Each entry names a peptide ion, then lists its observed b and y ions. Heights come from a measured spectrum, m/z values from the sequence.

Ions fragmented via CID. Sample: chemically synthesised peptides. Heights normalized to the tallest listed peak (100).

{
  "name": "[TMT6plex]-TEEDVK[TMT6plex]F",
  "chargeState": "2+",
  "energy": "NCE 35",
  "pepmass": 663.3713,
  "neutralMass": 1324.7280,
  "x": [704.330,622.413,589.303,580.832,523.344,460.260,866.482,737.440,803.398,995.525,331.218],
  "y": [100,90,41,39,20,18,18,16,13,13,8],
  "ion": ["b4","y3","b3","b6^2","y2","b2","y5","y4","b5","y6","b1"]
}

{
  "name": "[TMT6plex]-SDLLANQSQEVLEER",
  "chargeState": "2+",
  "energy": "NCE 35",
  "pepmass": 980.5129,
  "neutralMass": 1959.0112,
  "x": [432.229,1302.628,1528.797,658.397,1231.591,545.313,1415.713,729.434,1315.669,645.357,1414.738,843.477,1656.864,546.288,1785.907,989.490,1117.548,433.204,1527.822,902.458,1058.568,304.162,1643.823,1186.627,774.399,317.202,708.360,764.902],
  "y": [100,84,82,78,54,48,46,45,36,34,32,29,24,23,23,22,20,18,17,13,13,12,12,10,9,6,1,1],
  "ion": ["b2","y11","y13","b4","y10","b3","y12","b5","b10","y5","b11","b6","b13","y4","b14","y8","y9","y3","b12","y7","b8","y2","y14","b9","y6","b1","y12^2","y13^2"]
}

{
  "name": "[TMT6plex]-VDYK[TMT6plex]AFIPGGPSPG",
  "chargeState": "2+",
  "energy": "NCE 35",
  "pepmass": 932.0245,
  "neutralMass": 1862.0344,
  "x": [1295.776,568.273,845.982,648.392,1182.692,753.940,444.266,725.429,1035.624,1419.783,899.462,681.357,696.918,828.425,802.466,964.587,1506.872,414.198,767.909,894.508,1449.851,329.239,357.177,471.220,607.329,1256.720],
  "y": [100,70,52,29,21,17,9,9,6,6,5,4,4,4,3,3,3,2,2,2,2,1,1,1,1,1],
  "ion": ["b7","y7","b12^2","b7^2","b6","b10^2","b2","b9^2","b5","y12","y10","y8","b8^2","y9","b11^2","b4","b10","y5","y13^2","b13^2","b9","b1","y4","y6","b3","y11"]
}

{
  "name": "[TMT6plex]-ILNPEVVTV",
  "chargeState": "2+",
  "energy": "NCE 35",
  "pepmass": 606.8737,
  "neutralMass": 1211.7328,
  "x": [994.613,895.545,219.134,318.202,570.381,643.366,796.477],
  "y": [100,56,40,20,16,8,8],
  "ion": ["b7","b6","y2","y3","b3","y6","b5"]
}

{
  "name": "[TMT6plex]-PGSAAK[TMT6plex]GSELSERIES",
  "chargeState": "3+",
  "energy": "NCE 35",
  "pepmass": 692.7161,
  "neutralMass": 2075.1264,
  "x": [962.479,622.356,786.935,678.898,485.808,504.278,803.436,833.436,525.259,557.835,722.414,542.314,613.351,767.917,846.952,732.399,875.463,471.276,514.319,633.320,720.352,1106.532,384.244,1049.511],
  "y": [100,95,38,33,29,29,29,29,24,24,24,19,19,19,19,14,14,10,10,10,10,10,5,5],
  "ion": ["y8","b9^2","b12^2","b10^2","b6^2","y4","y13^2","y7","y9^2","b8^2","b11^2","b4","b5","y12^2","y14^2","y11^2","y15^2","b3","b7^2","y5","y6","y10","b2","y9"]
}

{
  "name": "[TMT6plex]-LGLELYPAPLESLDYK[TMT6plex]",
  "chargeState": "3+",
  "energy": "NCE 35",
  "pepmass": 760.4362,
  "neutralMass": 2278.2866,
  "x": [654.366,918.550,681.379,1086.640,597.334,539.339,376.276,642.402,854.482,1193.661,767.450,343.254,427.745,983.525,513.360,1361.751,819.453,1296.776,492.266,1015.603,548.808,632.853,883.974,1425.819,400.276,1096.609,1264.699],
  "y": [100,99,62,62,52,49,38,31,17,10,8,7,7,7,5,5,4,4,3,3,2,2,2,2,1,1,1],
  "ion": ["y3","b6","y10^2","b8","y8^2","y2","y1","b4","y5","y8","y4","b1","y5^2","y6","b3","y10","y12^2","b10","y6^2","b7","y7^2","y9^2","y13^2","b11","b2","y7","y9"]
}

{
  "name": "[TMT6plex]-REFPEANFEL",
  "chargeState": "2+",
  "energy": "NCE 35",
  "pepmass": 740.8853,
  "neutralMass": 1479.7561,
  "x": [675.338,610.817,537.282,444.742,593.293,662.382,722.336,1073.558,888.478,515.314,819.388,386.271,966.457,480.261,959.515,1220.626,408.213,522.256],
  "y": [100,32,25,13,13,12,9,9,8,7,6,5,5,4,4,4,1,1],
  "ion": ["b9^2","b8^2","b7^2","b5^2","y5","b3","y6","b7","b5","b2","y7","b1","y8","b6^2","b6","b8","y3","y4"]
}

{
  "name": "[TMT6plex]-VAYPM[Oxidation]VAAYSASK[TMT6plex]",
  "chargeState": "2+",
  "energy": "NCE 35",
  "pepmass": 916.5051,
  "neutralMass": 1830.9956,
  "x": [563.339,1269.671,400.276,329.239,621.377,784.440,855.477,926.514,1503.771,376.276,463.308,1369.702,1432.734],
  "y": [100,80,50,20,20,20,20,20,20,10,10,10,10],
  "ion": ["b3","y10","b2","b1","y4","y5","y6","y7","y12","y1","y2","b11","y11"]
}

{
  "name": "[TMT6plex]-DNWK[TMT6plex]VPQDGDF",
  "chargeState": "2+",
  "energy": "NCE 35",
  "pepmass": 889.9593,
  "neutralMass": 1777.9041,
  "x": [721.396,807.420,1101.646,678.273,1002.577,551.326,663.882,345.197,1434.721,749.906,777.341,459.240,645.319,660.843,1134.599,599.853,1320.679],
  "y": [100,80,47,28,22,16,8,6,5,4,4,3,3,3,3,2,2],
  "ion": ["b8^2","b10^2","b5","y6","b4","b5^2","b7^2","b1","y10","b9^2","y7","b2","b3","y9^2","y8","b6^2","y9"]
}

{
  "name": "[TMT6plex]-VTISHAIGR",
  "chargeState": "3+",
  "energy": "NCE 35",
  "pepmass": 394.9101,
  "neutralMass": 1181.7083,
  "x": [416.262,345.224,630.402,277.164,384.234,419.753,543.370,320.680,430.286,553.320,232.140,640.353,175.119,476.295,329.239,504.806,377.222,427.746,208.634],
  "y": [100,51,47,39,37,29,27,20,16,14,9,5,4,4,3,3,2,2,1],
  "ion": ["y4","y3","b4","y5^2","b5^2","b6^2","b3","y6^2","b2","y5","y2","y6","y1","b7^2","b1","b8^2","y7^2","y8^2","y4^2"]
}

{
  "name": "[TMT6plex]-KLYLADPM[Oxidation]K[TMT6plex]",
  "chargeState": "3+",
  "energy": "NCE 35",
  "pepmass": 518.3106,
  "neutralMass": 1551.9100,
  "x": [310.686,467.284,620.364,933.561,368.199,409.771,374.252,735.391,818.534,376.276,403.718,634.413,747.497,460.260,471.349,589.328,541.791,806.428,523.311],
  "y": [100,37,35,27,22,16,8,7,7,6,6,4,4,3,3,3,2,2,1],
  "ion": ["y3^2","b6^2","y3","b6","y4^2","b5^2","b4^2","y4","b5","y1","y5^2","b3","b4","y6^2","b2","b8^2","y7^2","y5","y2"]
}

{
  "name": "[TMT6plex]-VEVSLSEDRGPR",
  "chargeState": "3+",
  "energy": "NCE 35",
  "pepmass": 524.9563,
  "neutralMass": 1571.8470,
  "x": [243.151,300.664,1088.567,558.294,644.382,622.838,329.239,458.281,699.875,557.350,757.466,973.540,485.294,651.349,175.119,508.760,272.172,408.702,844.498,465.244,600.321,729.364,365.186,816.396],
  "y": [100,43,37,36,34,33,29,26,23,17,15,13,9,9,7,6,5,5,5,4,3,3,2,2],
  "ion": ["y4^2","y5^2","b8","y10^2","b4","b9^2","b1","b2","b11^2","b3","b5","b7","y4","b10^2","y1","y9^2","y2","y7^2","b6","y8^2","y5","y6","y6^2","y7"]
}

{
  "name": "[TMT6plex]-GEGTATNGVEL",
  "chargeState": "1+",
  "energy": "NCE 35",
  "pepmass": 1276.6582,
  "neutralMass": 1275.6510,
  "x": [1145.564,1016.521,917.453,860.431,645.341,746.388,574.303,416.234,861.431,473.256,990.474],
  "y": [100,87,41,35,22,19,12,8,7,4,2],
  "ion": ["b10","b9","b8","b7","b5","b6","b4","b2","y9","b3","y10"]
}